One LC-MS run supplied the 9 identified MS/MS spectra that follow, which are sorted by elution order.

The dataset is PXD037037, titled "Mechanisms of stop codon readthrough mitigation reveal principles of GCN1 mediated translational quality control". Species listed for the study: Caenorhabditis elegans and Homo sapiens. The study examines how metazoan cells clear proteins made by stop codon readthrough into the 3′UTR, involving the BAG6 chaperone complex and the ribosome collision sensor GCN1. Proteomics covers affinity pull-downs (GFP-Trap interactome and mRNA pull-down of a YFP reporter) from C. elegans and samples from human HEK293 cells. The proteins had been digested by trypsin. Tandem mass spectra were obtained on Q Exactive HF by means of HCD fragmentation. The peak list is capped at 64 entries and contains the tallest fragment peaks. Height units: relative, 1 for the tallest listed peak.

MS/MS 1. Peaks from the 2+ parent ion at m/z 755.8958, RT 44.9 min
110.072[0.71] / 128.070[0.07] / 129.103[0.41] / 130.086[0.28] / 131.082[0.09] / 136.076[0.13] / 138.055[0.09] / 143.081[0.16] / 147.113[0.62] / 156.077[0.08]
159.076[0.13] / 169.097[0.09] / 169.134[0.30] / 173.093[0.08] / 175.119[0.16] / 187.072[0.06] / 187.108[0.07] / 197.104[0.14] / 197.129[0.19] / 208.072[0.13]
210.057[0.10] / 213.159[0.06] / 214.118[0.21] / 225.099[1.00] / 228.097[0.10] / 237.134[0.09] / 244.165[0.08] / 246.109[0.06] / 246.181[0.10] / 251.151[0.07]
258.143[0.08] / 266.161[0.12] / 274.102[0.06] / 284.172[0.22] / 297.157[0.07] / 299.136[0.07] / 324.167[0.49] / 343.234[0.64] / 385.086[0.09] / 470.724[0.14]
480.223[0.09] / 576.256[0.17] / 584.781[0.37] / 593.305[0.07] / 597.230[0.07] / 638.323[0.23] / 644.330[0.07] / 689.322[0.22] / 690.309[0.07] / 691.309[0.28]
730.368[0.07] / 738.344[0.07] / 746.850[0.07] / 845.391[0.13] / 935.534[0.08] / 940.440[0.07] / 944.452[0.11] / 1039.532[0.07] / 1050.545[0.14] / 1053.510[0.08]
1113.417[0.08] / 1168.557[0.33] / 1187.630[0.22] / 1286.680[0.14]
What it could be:
1) SHVHDLHNLDPVK (99%)
Peaks accounted for: y1 (147.113), y2 (246.181), y3 (343.234), y8 (935.534), y9 (1050.545), y10 (1187.630), y11 (1286.680), b2 (225.099), b3 (324.167), b5 (576.256), b8 (940.440), b8++ (470.724), b9 (1053.510), b10 (1168.557), b10++ (584.781), y1-H2O (129.103), y1-NH3 (130.086), a2 (197.104), PV-CO internal (169.134), PV internal (197.129), HV internal (237.134), LH internal (251.151), DLHN internal (480.223), immonium H (110.072)

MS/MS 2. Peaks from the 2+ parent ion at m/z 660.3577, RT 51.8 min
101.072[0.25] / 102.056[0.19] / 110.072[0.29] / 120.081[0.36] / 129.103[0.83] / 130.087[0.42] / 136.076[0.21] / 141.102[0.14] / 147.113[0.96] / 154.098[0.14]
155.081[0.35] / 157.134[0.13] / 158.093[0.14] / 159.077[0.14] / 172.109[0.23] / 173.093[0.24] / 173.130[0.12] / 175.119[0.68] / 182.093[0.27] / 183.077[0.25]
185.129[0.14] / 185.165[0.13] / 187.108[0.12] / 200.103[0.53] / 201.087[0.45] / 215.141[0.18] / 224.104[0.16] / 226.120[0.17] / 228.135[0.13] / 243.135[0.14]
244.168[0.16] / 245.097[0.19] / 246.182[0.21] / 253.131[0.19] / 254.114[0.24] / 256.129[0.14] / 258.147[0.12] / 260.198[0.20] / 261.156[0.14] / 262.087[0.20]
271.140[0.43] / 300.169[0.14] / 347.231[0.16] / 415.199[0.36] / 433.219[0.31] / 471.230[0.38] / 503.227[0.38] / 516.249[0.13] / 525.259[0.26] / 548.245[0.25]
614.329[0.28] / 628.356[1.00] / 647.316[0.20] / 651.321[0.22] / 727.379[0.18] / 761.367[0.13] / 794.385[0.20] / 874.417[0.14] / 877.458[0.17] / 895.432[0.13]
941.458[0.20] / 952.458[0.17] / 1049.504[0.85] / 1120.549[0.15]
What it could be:
1) RQLEAEM[Oxidation]VSLK (90%)
Peaks accounted for: y1 (147.113), y2 (260.198), y3 (347.231), b6 (727.379), b7 (874.417), y1-H2O (129.103), y1-NH3 (130.087), precursor-CH4SO++ (628.356), immonium Q (101.072), immonium E (102.056)

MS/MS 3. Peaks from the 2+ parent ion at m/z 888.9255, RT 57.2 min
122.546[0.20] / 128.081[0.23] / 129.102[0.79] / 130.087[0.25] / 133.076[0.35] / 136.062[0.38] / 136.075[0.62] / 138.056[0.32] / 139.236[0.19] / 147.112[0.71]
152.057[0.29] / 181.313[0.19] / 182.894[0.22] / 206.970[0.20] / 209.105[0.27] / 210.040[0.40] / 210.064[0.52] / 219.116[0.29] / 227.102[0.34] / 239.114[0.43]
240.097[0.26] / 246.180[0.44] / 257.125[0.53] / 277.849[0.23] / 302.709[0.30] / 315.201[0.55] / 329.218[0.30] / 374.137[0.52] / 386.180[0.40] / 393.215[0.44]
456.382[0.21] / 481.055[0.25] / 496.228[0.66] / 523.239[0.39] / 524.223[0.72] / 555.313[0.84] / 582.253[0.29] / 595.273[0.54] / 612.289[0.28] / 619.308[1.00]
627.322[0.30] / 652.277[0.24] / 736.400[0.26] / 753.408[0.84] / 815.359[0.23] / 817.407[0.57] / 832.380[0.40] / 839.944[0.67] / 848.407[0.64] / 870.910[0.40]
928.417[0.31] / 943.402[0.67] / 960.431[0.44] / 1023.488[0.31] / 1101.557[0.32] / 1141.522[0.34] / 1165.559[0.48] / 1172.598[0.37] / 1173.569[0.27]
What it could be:
1) QQFHAGYQPTPEM[Oxidation]VK (99%)
Peaks accounted for: y1 (147.112), y2 (246.180), y3 (393.215), y5 (619.308), y7 (817.407), y10 (1165.559), b2 (257.125), b5 (612.289), b7 (832.380), b8 (960.431), y1-H2O (129.102), y1-NH3 (130.087), y3-CH4SO (329.218), y5-CH4SO (555.313), y7-CH4SO (753.408), y10-CH4SO (1101.557), y11-CH4SO (1172.598), b2-H2O (239.114), b2-NH3 (240.097), b3-H2O (386.180), b4-H2O (523.239), b4-NH3 (524.223), b5-NH3 (595.273), b6-NH3 (652.277), b7-NH3 (815.359), b8-NH3 (943.402), b10-NH3 (1141.522), PE internal (227.102), PEM[Oxidation] internal (374.137), immonium Y (136.075)

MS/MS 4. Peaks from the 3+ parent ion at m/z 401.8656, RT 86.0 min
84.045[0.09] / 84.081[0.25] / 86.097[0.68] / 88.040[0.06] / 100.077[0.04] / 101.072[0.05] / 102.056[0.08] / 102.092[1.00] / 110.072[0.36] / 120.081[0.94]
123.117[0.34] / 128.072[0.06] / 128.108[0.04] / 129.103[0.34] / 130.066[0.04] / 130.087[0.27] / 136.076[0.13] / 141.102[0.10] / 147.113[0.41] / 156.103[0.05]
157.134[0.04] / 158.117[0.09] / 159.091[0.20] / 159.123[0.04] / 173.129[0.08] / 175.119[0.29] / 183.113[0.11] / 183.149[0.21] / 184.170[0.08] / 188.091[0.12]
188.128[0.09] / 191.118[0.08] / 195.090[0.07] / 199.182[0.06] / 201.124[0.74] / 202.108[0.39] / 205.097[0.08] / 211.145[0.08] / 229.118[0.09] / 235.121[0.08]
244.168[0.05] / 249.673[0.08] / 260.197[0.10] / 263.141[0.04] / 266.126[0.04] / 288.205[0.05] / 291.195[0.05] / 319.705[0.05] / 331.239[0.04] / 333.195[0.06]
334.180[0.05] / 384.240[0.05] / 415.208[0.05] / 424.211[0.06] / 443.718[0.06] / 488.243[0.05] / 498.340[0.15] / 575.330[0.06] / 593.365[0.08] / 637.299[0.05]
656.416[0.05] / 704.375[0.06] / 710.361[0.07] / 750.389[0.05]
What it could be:
1) DLAGHTEFWK (98%)
Peaks accounted for: y1 (147.113), y2 (333.195), y5 (710.361), y6++ (424.211), y8++ (488.243), b2 (229.118), y1-H2O (129.103), y1-NH3 (130.087), y6-H2O++ (415.208), y7-H2O++ (443.718), a1 (88.040), a2 (201.124), GH internal (195.090), AGH internal (266.126), immonium E-H2O (84.045), immonium K-NH3 (84.081), immonium L/I (86.097), immonium E (102.056), immonium H (110.072), immonium F (120.081), immonium W (159.091)

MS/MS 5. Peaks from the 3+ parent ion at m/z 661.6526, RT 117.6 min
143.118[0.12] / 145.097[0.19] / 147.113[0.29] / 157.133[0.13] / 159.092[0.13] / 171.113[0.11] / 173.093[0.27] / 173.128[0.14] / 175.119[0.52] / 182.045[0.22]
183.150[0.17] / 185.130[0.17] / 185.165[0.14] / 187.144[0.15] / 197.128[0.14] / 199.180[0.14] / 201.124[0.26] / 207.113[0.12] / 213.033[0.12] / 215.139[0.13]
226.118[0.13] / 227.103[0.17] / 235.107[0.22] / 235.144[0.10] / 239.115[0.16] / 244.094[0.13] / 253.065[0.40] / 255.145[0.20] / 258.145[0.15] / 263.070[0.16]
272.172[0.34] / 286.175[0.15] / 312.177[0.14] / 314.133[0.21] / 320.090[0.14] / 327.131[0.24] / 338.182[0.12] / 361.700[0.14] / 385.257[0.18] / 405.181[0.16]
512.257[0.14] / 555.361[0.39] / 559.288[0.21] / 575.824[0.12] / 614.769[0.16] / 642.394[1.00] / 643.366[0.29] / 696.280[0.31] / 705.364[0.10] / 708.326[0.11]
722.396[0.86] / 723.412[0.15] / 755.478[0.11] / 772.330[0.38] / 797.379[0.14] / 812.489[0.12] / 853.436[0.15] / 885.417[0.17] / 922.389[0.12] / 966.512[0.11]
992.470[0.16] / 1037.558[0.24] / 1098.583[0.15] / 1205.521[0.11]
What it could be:
1) DM[Oxidation]GIAFNPNDAVPIAEHR (90%)
Peaks accounted for: y1 (175.119), y2 (312.177), y4 (512.257), y6 (722.396), y6++ (361.700), b2 (263.070), b3 (320.090), y6-NH3 (705.364)
Likely interfering peptide: THTM[Oxidation]EGVIGDNGLSGIIPR/3 at m/z 661.67, with b2 (239.115), y2 (272.172), y3 (385.257), y5 (555.361), y6 (642.394), y7 (755.478), b7 (772.330), b8 (885.417), y11 (1098.583)

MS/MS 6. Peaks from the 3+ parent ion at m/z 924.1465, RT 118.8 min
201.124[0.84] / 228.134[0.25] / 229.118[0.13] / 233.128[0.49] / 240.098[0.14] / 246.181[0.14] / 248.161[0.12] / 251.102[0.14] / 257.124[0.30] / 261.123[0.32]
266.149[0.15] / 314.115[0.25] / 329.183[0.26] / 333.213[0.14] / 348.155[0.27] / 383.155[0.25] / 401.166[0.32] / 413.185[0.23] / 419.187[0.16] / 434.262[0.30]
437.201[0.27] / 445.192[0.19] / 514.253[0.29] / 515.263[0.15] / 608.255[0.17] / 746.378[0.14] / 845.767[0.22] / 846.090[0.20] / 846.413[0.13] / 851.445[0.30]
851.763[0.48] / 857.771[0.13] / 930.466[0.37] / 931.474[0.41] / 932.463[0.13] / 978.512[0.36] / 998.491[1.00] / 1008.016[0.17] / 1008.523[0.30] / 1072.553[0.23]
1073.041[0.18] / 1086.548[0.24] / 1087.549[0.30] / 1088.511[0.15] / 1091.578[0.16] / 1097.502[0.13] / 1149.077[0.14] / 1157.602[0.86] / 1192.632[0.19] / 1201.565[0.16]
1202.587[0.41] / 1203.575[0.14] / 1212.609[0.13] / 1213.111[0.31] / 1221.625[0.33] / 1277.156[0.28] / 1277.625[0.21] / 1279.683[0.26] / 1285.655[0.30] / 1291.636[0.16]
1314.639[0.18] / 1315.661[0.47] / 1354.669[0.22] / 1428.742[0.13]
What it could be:
1) TVQQGLEALREEHSTISNTLETSVK (99%)
Peaks accounted for: y2 (246.181), y3 (333.213), y4 (434.262), y9 (978.512), y10 (1091.578), y11 (1192.632), y12 (1279.683), y18++ (1008.016), y19++ (1072.553), y21++ (1157.602), y22++ (1221.625), y23++ (1285.655), b2 (201.124), b3 (329.183), b5 (514.253), b12 (1354.669), b13++ (746.378), y21-NH3++ (1149.077), y22-H2O++ (1212.609), y22-NH3++ (1213.111), y23-NH3++ (1277.156), b17-H2O++ (931.474), y18++ isotope (1008.523)

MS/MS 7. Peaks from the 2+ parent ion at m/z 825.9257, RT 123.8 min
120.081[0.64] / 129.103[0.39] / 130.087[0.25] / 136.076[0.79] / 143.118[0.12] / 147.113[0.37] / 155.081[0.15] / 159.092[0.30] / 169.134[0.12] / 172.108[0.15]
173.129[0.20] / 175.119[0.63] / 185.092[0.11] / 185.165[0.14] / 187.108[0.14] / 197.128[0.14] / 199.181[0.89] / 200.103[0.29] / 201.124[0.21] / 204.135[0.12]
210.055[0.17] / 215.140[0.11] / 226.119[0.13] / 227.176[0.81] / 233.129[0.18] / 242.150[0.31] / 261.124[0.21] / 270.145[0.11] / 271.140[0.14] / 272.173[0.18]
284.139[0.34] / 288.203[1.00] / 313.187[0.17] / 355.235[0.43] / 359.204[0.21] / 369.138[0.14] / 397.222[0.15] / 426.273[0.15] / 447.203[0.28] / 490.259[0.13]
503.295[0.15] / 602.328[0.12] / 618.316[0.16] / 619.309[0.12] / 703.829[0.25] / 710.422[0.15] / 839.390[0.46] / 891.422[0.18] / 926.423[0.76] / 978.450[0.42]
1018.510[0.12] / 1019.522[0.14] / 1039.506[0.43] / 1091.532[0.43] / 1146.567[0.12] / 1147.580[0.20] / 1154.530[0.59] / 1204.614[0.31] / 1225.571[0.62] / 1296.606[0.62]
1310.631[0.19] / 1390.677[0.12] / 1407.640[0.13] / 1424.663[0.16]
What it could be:
1) LLQAADLSGYESDLR (99%)
Peaks accounted for: y1 (175.119), y2 (288.203), y4 (490.259), y5 (619.309), y7 (839.390), y8 (926.423), y9 (1039.506), y10 (1154.530), y11 (1225.571), y12 (1296.606), y13 (1424.663), b2 (227.176), b3 (355.235), b4 (426.273), y13-NH3 (1407.640), y13-H2O++ (703.829), a2 (199.181), QA-CO internal (172.108), LS-CO internal (173.129), QA internal (200.103), LS internal (201.124), LQ internal (242.150), QAA internal (271.140), LQA internal (313.187), immonium Y (136.076)
Likely interfering peptide: YPWIISASDDQTVR/2 at m/z 825.91, with b2 (261.124), b3 (447.203), y4 (503.295), y8 (891.422), y9 (978.450), y10 (1091.532), y11 (1204.614)

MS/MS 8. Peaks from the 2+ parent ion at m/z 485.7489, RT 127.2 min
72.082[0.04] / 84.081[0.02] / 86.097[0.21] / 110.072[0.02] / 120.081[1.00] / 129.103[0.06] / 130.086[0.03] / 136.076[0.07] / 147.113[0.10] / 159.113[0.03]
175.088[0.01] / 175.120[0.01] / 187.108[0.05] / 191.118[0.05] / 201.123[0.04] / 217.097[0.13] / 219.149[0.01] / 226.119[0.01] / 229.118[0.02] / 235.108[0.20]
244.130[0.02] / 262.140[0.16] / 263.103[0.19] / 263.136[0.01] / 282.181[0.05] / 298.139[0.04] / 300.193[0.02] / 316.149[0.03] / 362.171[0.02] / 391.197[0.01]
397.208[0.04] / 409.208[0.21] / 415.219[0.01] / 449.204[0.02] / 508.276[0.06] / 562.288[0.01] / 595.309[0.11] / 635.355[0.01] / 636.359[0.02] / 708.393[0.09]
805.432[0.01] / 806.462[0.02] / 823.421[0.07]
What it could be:
1) FDLSVFDK (99%)
Peaks accounted for: y1 (147.113), y2 (262.140), y3 (409.208), y4 (508.276), y5 (595.309), y6 (708.393), y7 (823.421), b2 (263.103), b5 (562.288), y1-H2O (129.103), y1-NH3 (130.086), y2-H2O (244.130), y3-H2O (391.197), a2 (235.108), SV-CO internal (159.113), SV internal (187.108), LS internal (201.123), DL internal (229.118), LSV-H2O internal (282.181), DLS-H2O internal (298.139), LSV internal (300.193), DLS internal (316.149), VFD internal (362.171), DLSV internal (415.219), SVFD internal (449.204), immonium V (72.082), immonium K-NH3 (84.081), immonium L/I (86.097), immonium F (120.081)

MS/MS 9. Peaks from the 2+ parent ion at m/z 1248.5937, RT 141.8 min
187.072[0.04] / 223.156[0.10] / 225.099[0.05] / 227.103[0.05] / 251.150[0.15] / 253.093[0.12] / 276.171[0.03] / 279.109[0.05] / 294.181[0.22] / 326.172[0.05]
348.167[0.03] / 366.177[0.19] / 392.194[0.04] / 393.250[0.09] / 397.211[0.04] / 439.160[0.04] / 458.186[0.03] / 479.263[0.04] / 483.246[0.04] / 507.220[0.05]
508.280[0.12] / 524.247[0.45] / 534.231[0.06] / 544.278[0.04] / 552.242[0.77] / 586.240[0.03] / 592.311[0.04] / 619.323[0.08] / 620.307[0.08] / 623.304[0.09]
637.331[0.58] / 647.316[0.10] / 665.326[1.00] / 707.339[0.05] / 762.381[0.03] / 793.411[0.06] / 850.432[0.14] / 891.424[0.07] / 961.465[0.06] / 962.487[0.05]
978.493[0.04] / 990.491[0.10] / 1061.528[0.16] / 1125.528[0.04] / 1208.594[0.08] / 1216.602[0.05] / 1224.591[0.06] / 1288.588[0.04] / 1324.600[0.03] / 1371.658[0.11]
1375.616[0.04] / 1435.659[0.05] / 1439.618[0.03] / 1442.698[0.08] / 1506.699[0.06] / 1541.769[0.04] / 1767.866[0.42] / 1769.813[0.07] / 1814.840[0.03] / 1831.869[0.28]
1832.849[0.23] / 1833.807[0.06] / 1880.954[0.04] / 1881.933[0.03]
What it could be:
1) GELDHLPEVAFYM[Oxidation]QGGIDDVFK (99%)
Peaks accounted for: y2 (294.181), y3 (393.250), y4 (508.280), y5 (623.304), y7 (793.411), y8 (850.432), y9 (978.493), y10 (1125.528), y11 (1288.588), y12 (1435.659), y13 (1506.699), y16 (1831.869), b2 (187.072), b5 (552.242), b6 (665.326), b7 (762.381), b8 (891.424), b9 (990.491), b10 (1061.528), b11 (1208.594), b12 (1371.658), y2-H2O (276.171), y9-NH3 (961.465), y11-CH4SO (1224.591), y13-CH4SO (1442.698), y14-CH4SO (1541.769), y16-CH4SO (1767.866), y16-NH3 (1814.840), y17-CH4SO (1880.954), b5-H2O (534.231), b6-H2O (647.316), a5 (524.247), a6 (637.331), precursor-CH4SO++ (1216.602), HL-CO internal (223.156), DH-CO internal (225.099), PE internal (227.103), HL internal (251.150), DH internal (253.093), PEV internal (326.172), LDH internal (366.177), PEVA internal (397.211), LDHL internal (479.263), PEVAF internal (544.278), PEVAFY internal (707.339)